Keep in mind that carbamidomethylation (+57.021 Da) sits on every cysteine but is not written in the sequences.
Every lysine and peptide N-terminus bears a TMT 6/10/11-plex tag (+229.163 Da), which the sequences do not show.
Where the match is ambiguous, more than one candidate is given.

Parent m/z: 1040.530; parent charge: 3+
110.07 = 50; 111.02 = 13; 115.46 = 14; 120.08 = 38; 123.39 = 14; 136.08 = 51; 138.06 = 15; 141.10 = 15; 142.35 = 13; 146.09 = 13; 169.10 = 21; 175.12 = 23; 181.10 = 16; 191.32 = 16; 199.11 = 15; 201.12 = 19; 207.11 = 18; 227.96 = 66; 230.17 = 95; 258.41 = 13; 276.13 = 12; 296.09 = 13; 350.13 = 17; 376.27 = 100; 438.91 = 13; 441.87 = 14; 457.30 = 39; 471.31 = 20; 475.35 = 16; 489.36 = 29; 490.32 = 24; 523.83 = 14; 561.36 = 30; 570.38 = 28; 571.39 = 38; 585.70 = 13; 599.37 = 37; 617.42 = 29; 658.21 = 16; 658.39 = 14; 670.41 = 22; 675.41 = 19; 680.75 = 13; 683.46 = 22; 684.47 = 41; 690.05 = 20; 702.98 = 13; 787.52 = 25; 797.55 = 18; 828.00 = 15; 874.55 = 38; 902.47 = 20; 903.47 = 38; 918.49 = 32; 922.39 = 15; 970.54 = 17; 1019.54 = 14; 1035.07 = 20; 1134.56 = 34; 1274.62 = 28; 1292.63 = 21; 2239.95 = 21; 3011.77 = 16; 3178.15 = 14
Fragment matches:
376.27  y1
230.17  tag ion
136.08  Y immonium
874.55  y6
120.08  F immonium
1134.56  b8
918.49  b6
561.36  b3
617.42  y3
489.36  y2
1274.62  b10-H2O
787.52  y5
490.32  b2
1292.63  b10
675.41  b4
350.13  int AYD
1019.54  b7
658.39  y10(2+)
Peptide matches:
1) FLANQDTDGTYAYDIEQASGIQIK, very likely
Modified residues: only the fixed ones
Chemical formula: C133[13C]8H217N31[15N]2O46
Calculated monoisotopic mass: 3118.5865 Da
Explained intensity: 40%
Neutral mass: 3118.568 Da
Residues the ladder does not order: F1-L2, Q5-D6, G9-T10, Y11-D14, I15-A18, G20-I21

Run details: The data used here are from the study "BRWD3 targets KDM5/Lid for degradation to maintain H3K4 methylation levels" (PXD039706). Organism(s): Drosophila melanogaster. Recorded for this sample: material: embryos; time: 18-24 h after egg laying; extract: anti-HA immunoprecipitation; mixed conditions: BRWD3-HA IP and Oregon-R control IP, 3 replicates each. Proteins were proteolysed with trypsin. MS/MS on Orbitrap Fusion, fragmentation by HCD.